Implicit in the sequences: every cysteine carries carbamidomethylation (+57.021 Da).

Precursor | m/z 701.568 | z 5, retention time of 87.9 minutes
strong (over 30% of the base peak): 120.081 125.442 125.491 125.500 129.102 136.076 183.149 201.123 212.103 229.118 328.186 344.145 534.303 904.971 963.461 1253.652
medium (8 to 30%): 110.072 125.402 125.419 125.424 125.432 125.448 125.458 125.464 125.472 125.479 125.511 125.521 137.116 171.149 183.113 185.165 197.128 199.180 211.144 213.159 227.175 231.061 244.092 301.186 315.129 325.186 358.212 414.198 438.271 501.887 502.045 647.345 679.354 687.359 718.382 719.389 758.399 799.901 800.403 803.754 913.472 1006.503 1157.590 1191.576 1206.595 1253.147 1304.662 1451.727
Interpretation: IDDIADGAVKPPPNKYPIFFFGTHETAFLGPK isolated at M+1 [fairly confident]
Modifications: none; Molecular formula: C167H244N38O45; Monoisotopic mass: 3501.7973 Da; Intensity explained: 44%; Source protein: Hepatoma-derived growth factor-related protein 2 (HDGFL2, Q7Z4V5); Location: 25-56; Measured neutral mass: 3502.804 Da (M+1 peak); Residues the ladder does not order: I1-D2, I4-K10, P11-Y16, P17-I18, G22-L29, G30-K32
Peaks accounted for:
* 201.123 = a2
* 129.102 = y1-H2O
* 344.145 = b3
* 120.081 = immonium F
* 229.118 = b2
* 904.971 = y16^2
* 1253.652 = y22^2 iso1
* 136.076 = immonium Y
* 534.303 = internal-PPPNK
* 800.403 = y14^2 iso1
* 244.092 = internal-ADG
* 1157.590 = y11
* 799.901 = y14^2
* 301.186 = y3
* 1253.147 = y22^2
* 1304.662 = y12
* 315.129 = internal-ADGA
* 358.212 = y7-H2O^2
* 1451.727 = y13
* 110.072 = immonium H

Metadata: Species of origin: Homo sapiens. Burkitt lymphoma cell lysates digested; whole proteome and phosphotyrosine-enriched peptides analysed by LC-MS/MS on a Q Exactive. Digestion protease: trypsin. Fragmented using HCD.